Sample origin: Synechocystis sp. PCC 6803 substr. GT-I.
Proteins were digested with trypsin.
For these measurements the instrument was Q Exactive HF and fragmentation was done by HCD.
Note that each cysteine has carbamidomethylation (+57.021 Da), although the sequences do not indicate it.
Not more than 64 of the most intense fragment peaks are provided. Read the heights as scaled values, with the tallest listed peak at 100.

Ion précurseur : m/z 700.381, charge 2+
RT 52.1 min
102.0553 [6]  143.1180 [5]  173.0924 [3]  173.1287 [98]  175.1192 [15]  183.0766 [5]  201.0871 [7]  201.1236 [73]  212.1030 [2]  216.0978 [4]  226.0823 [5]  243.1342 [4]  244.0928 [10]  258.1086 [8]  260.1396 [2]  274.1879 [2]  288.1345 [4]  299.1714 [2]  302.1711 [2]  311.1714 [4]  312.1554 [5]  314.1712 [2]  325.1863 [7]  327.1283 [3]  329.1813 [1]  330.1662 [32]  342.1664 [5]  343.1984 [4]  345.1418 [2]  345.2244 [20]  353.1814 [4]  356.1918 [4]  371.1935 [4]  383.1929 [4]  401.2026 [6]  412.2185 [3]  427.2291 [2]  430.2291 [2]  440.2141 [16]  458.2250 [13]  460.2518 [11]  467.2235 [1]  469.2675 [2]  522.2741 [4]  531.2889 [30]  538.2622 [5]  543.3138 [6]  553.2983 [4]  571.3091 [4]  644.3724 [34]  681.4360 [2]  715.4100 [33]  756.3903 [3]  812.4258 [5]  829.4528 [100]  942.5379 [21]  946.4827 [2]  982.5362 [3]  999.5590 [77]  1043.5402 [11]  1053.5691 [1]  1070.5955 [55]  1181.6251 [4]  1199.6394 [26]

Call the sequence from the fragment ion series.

Since the precursor at m/z 700.381 has charge 2+, its neutral mass is 1398.747 Da.

y series, reading in from the C-terminus, initial value water plus a proton (19.018):
y1 175.1192: +156.1014 = R
y2 274.1879: +99.0687 = V
y3 345.2244: +71.0365 = A
y4 460.2518: +115.0274 = D
y5 531.2889: +71.0371 = A
y6 644.3724: +113.0835 = L/I
y7 715.4100: +71.0376 = A
y8 829.4528: +114.0428 = N
y9 942.5379: +113.0851 = L/I
y10 999.5590: +57.0211 = G
y11 1070.5955: +71.0365 = A
y12 1199.6394: +129.0439 = E
From the last y ion to the whole peptide (MH+): 200.12 = possibly L/I + S, or T + V

b series, read from the N-terminus, beginning at a proton (1.007):
b2 201.1236: +200.1163 = possibly L/I + S, or T + V
b3 330.1662: +129.0426 = E
b4 401.2026: +71.0364 = A
b5 458.2250: +57.0224 = G
b6 571.3091: +113.0841 = L/I
b8 756.3903: +185.0812 = possibly A + N, or G + Q

Together the steps give <200.1163>EAGLNALADAVR, with each open stretch written as its mass. Leu and Ile weigh the same, so both are written L.

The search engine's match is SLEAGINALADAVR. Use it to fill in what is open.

SL weighs 200.116, for the gap of 200.1163.
The peptide's calculated mass is 1398.747 Da.

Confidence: near certain, 99%
Peak identities: 102.0553 (imm E); 173.0924 (int EA-CO); 173.1287 (a2); 175.1192 (y1); 183.0766 (int EA-H2O); 201.0871 (int EA); 201.1236 (b2); 243.1342 (int LE); 258.1086 (int EAG); 274.1879 (y2); 299.1714 (int INA); 302.1711 (a3); 312.1554 (b3-H2O); 314.1712 (int LEA); 330.1662 (b3); 345.2244 (y3); 356.1918 (int AGIN); 371.1935 (int LEAG); 383.1929 (b4-H2O); 401.2026 (b4); 430.2291 (a5); 440.2141 (b5-H2O); 458.2250 (b5); 460.2518 (y4); 531.2889 (y5); 543.3138 (a6); 553.2983 (b6-H2O); 571.3091 (b6); 644.3724 (y6); 715.4100 (y7); 756.3903 (b8); 812.4258 (y8-NH3); 829.4528 (y8); 942.5379 (y9); 982.5362 (y10-NH3); 999.5590 (y10); 1053.5691 (y11-NH3); 1070.5955 (y11); 1181.6251 (y12-H2O); 1199.6394 (y12)